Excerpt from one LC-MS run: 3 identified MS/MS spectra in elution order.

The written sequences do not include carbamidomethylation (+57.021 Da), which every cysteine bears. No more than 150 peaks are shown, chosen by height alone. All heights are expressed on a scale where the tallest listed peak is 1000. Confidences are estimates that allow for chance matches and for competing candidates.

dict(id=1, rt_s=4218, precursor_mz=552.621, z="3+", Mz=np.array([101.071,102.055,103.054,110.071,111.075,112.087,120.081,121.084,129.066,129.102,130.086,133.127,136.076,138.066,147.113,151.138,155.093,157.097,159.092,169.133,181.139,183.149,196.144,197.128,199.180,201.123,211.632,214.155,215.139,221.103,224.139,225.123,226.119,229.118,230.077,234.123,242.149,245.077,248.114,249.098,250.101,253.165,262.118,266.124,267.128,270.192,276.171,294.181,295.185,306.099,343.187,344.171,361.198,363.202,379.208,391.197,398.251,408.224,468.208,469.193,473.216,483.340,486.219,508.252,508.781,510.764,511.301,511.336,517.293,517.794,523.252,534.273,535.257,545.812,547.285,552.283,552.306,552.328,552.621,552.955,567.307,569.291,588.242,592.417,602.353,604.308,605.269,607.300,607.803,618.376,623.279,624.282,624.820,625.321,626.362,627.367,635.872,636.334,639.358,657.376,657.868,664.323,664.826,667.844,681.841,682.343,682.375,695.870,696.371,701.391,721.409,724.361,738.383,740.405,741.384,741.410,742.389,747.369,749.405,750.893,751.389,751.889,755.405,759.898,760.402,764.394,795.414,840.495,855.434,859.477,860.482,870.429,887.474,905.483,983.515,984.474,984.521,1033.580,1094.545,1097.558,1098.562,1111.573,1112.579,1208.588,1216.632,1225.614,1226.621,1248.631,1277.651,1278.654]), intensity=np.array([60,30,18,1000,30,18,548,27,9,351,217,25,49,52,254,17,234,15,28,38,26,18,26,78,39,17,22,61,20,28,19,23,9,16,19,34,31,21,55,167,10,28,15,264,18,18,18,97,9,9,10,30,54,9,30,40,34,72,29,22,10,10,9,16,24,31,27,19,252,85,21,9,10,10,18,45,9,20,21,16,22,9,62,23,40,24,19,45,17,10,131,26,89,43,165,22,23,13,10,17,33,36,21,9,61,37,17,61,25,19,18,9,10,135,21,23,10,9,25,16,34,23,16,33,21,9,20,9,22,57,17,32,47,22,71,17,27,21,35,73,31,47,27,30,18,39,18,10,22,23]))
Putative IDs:
#1 HQLEDLRQLDNFK (confidence 99%)
Theoretical neutral mass: 1654.8427 Da
Backbone bonds with an ion: 11 of 12
Fragment annotation:
| m/z | ion |
|---|---|
| 110.071 | imm H |
| 120.081 | imm F |
| 129.102 | y1-H2O |
| 266.124 | b2 |
| 147.113 | y1 |
| 517.293 | y8^2 |
| 130.086 | y1-NH3 |
| 249.098 | b2-NH3 |
| 623.279 | b5 |
| 294.181 | y2 |
| 624.820 | b10^2 |
| 517.794 | y8^2 iso1 |
| 408.224 | y3 |
| 681.841 | b11^2 |
| 214.155 | int QL-CO |
| 695.870 | y11^2 |
| 101.071 | imm Q |
| 248.114 | b2-H2O |
| 361.198 | b3-H2O |
| 625.321 | b10^2 iso1 |
| 391.197 | y3-NH3 |
| 682.343 | b11^2 iso1 |
| 751.389 | y12-NH3^2 |
| 398.251 | int LRQ |
| 234.123 | int NF-CO |
| 759.898 | y12^2 |
| 242.149 | int QL |
| 510.764 | b8^2 |
| 102.055 | imm E |
| 379.208 | b3 |
| 111.075 | imm H iso1 |
| 121.084 | imm F iso1 |
| 624.282 | b5 iso1 |
| 696.371 | y11^2 iso1 |
| 508.781 | y8-NH3^2 |
| 751.889 | y12-NH3^2 iso1 |
| 1278.654 | y10 iso1 |
| 1277.651 | y10 |
| 567.307 | b9^2 |
| 760.402 | y12^2 iso1 |
| 245.077 | int ED |
| 523.252 | y4 |
| 1033.580 | y8 |
| 552.621 | p^3 |
| 230.077 | int DN |
| 511.336 | int LRQL |
| 605.269 | b5-H2O |
| 270.192 | int LR |
| 276.171 | y2-H2O |
| 112.087 | imm R-NH3 |
| 267.128 | b2 iso1 |
| 201.123 | int DL-CO |
| 508.252 | b4 |
| 229.118 | int DL |
| 750.893 | y12-H2O^2 |
| 552.955 | p^3 iso1 |
| 262.118 | int NF |
| 636.334 | y5 |
| 1248.631 | b10 |
| 250.101 | b2-NH3 iso1 |
| 486.219 | int QLED |
| 295.185 | y2 iso1 |
| 764.394 | y6 |
| 747.369 | y6-NH3 |

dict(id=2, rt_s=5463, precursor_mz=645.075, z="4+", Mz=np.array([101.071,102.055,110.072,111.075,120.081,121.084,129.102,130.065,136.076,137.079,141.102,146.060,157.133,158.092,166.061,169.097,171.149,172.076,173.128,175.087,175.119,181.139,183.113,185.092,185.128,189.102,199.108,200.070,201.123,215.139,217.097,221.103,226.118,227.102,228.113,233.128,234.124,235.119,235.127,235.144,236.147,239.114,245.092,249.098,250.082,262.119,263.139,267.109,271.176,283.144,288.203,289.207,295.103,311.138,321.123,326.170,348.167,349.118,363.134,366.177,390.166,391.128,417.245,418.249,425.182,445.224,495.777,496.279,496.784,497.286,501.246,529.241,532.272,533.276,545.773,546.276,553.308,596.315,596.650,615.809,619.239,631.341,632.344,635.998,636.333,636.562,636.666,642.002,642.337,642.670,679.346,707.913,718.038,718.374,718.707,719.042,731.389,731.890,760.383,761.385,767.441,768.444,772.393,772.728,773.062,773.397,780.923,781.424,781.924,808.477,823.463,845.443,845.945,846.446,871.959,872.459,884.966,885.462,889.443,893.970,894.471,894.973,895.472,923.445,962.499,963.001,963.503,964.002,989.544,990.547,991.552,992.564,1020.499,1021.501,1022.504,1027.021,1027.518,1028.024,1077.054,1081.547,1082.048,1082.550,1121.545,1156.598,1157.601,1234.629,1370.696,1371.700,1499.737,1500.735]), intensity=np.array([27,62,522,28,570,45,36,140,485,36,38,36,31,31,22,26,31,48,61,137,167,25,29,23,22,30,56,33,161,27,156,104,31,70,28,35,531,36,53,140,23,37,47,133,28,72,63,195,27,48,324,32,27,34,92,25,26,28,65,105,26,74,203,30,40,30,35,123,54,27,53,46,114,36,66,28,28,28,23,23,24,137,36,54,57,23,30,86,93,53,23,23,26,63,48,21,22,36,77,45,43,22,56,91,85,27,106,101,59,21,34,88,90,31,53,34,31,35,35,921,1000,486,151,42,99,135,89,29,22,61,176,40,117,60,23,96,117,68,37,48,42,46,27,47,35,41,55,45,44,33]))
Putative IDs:
#1 NFYVEHPEVARLTPYEVDELR with an M+1 precursor (confidence 90%)
Theoretical neutral mass: 2575.2707 Da
Backbone bonds with an ion: 18 of 20
Fragment annotation:
| m/z | ion |
|---|---|
| 894.471 | y15^2 iso1 |
| 893.970 | y15^2 |
| 120.081 | imm F |
| 234.124 | a2 |
| 110.072 | imm H |
| 894.973 | y15^2 iso2 |
| 136.076 | imm Y |
| 288.203 | y2 |
| 417.245 | y3 |
| 267.109 | int EH |
| 175.119 | y1 |
| 895.472 | y15^2 iso3 |
| 235.144 | int YV-CO |
| 631.341 | y5 |
| 963.001 | y16^2 iso1 |
| 249.098 | int EH-H2O |
| 1020.499 | y8 |
| 1027.518 | y17^2 iso1 |
| 532.272 | y4 |
| 780.923 | y13^2 |
| 366.177 | int VEH |
| 781.424 | y13^2 iso1 |
| 962.499 | y16^2 |
| 1027.021 | y17^2 |
| 642.337 | y16^3 iso1 |
| 772.728 | y19^3 iso1 |
| 845.945 | y14^2 iso1 |
| 963.503 | y16^2 iso2 |
| 845.443 | y14^2 |
| 642.002 | y16^3 |
| 773.062 | y19^3 iso2 |
| 760.383 | y6 |
| 262.119 | b2 |
| 227.102 | int PE |
| 1028.024 | y17^2 iso2 |
| 263.139 | int YV |
| 718.374 | y18^3 iso1 |
| 102.055 | imm E |
| 1021.501 | y8 iso1 |
| 781.924 | y13^2 iso2 |
| 772.393 | y19^3 |
| 199.108 | int TP |
| 642.670 | y16^3 iso2 |
| 235.127 | a2 iso1 |
| 718.707 | y18^3 iso2 |
| 283.144 | int FY-CO |
| 245.092 | b2-NH3 |
| 529.241 | int YVEH |
| 761.385 | y6 iso1 |
| 121.084 | imm F iso1 |
| 923.445 | y7 |
| 1234.629 | y10 |
| 425.182 | b3 |
| 239.114 | int EH-CO |
| 137.079 | imm Y iso1 |
| 235.119 | int HP |
| 731.890 | y12^2 iso1 |
| 533.276 | y4 iso1 |
| 632.344 | y5 iso1 |
| 885.462 | y15-H2O^2 iso1 |
| 311.138 | int FY |
| 289.207 | y2 iso1 |
| 846.446 | y14^2 iso2 |
| 158.092 | y1-NH3 |
| 884.966 | y15-H2O^2 |
| 418.249 | y3 iso1 |
| 964.002 | y16^2 iso3 |
| 596.315 | y15^3 |
| 553.308 | int PEVAR |
| 111.075 | imm H iso1 |
| 271.176 | y2-NH3 |
| 773.397 | y19^3 iso3 |
| 215.139 | int LT |
| 1121.545 | y9 |
| 390.166 | int PYE |
| 348.167 | int VEH-H2O |
| 718.038 | y18^3 |
| 326.170 | int PEV |
| 236.147 | int YV-CO iso1 |
| 596.650 | y15^3 iso1 |
| 1022.504 | y8 iso2 |
| 731.389 | y12^2 |
| 719.042 | y18^3 iso3 |

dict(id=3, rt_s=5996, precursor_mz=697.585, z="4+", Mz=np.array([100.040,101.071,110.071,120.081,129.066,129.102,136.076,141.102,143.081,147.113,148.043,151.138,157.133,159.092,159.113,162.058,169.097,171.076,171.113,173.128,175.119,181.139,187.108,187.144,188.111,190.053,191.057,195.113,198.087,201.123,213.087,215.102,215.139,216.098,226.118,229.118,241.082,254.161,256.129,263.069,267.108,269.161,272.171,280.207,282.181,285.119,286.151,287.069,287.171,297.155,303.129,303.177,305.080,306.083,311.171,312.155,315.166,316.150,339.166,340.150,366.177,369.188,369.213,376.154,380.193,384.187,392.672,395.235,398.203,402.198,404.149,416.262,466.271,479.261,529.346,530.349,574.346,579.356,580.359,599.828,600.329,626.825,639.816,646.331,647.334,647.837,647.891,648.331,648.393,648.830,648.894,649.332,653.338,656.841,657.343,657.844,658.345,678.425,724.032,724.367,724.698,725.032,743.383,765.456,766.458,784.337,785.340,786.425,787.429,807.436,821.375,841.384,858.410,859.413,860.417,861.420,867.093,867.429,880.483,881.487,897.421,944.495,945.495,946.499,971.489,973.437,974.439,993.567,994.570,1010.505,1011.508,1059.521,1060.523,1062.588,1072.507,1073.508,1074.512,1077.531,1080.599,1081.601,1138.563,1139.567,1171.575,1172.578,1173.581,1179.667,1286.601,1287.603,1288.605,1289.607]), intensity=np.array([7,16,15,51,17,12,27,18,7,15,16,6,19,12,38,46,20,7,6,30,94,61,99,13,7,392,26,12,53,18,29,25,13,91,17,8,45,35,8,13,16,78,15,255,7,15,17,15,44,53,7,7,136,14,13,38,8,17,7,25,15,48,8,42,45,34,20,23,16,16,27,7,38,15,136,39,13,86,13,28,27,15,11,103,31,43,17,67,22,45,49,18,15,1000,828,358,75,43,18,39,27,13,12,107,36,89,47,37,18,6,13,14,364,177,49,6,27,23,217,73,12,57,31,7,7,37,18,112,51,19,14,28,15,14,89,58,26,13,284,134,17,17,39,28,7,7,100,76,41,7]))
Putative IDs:
#1 [Acetyl]-M[Oxidation]DVVDPDIFNRDPRDHYDLLQR (confidence 90%)
Theoretical neutral mass: 2786.3082 Da
Backbone bonds with an ion: 13 of 21
Fragment annotation:
| m/z | ion |
|---|---|
| 656.841 | y10^2 |
| 657.343 | y10^2 iso1 |
| 190.053 | b1 |
| 657.844 | y10^2 iso2 |
| 529.346 | y4 |
| 305.080 | b2 |
| 175.119 | y1 |
| 784.337 | int PRDHYD |
| 658.345 | y10^2 iso3 |
| 648.331 | y10-NH3^2 |
| 944.495 | y7 |
| 120.081 | imm F |
| 369.188 | int RDP |
| 785.340 | int PRDHYD iso1 |
| 162.058 | a1 |
| 241.082 | b2-CH4SO |
| 648.830 | y10-NH3^2 iso1 |
| 647.837 | y10-H2O^2 |
| 376.154 | a3 |
| 724.367 | y17^3 iso1 |
| 530.349 | y4 iso1 |
| 312.155 | int VDP |
| 945.495 | y7 iso1 |
| 1059.521 | y8 |
| 724.698 | y17^3 iso2 |
| 136.076 | imm Y |
| 404.149 | b3 |
| 191.057 | b1 iso1 |
| 340.150 | b3-CH4SO |
| 649.332 | y10-NH3^2 iso2 |
| 724.032 | y17^3 |
| 286.151 | y2-NH3 |
| 101.071 | imm Q |
| 110.071 | imm H |
| 1060.523 | y8 iso1 |
| 287.069 | b2-H2O |
| 653.338 | y15^3 |
| 306.083 | b2 iso1 |
| 725.032 | y17^3 iso3 |
| 743.383 | int PDIFNR |
| 303.177 | y2 |
| 416.262 | y3 |
| 946.499 | y7 iso2 |
| 807.436 | y6 |

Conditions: This sample is of Homo sapiens origin. Sample details: material: T lymphocyte nuclei; extract: TiO2 phosphopeptide enrichment; silac mix: resting vs IL-2 stimulated 5 min. Enzyme used for proteolysis: trypsin. Fragmentation was carried out by HCD.